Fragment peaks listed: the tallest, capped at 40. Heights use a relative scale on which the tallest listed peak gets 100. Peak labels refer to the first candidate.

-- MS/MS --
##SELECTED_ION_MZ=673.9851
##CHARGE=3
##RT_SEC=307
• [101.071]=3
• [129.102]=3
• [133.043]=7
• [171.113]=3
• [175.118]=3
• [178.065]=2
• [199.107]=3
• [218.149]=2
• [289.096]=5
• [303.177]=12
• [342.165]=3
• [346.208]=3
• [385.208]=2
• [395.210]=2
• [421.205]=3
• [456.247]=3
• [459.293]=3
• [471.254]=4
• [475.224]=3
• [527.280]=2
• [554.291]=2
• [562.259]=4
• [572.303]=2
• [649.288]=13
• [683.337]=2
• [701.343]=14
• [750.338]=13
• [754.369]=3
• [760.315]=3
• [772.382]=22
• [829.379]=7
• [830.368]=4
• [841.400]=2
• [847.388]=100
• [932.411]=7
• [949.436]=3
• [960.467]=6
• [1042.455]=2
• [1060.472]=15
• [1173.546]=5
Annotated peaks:
101.071  imm. Q
133.043  imm. C(cam)
171.113  int. PT-28
175.118  y1
199.107  int. PT
289.096  int. C(cam)Q
303.177  y3
471.254  b5
475.224  y5
554.291  b6-18
562.259  y6
572.303  b6
649.288  y7
683.337  b7-18
701.343  b7
750.338  y8
754.369  b8-18
772.382  b8
829.379  y9-18
830.368  y9-17
847.388  y9
932.411  b9
960.467  y10
1042.455  b10-18
1060.472  b10
1173.546  b11
Peptide: KAEAATEAC(cam)QLPTSSGDAGR (0.99)
Error: +0.4 ppm | Intensity explained: 88% | Backbone bonds with an ion: 13 of 19 | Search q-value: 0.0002 | Observed mass: 2018.933 Da | Residues the ladder does not order: K1-A5, G16-D17, A18-G19

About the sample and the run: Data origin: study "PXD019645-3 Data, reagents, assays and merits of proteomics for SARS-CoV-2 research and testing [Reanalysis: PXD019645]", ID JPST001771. Conditions of this sample: material: cells. The proteins had been digested by trypsin. The peptides were measured on Orbitrap Fusion Lumos.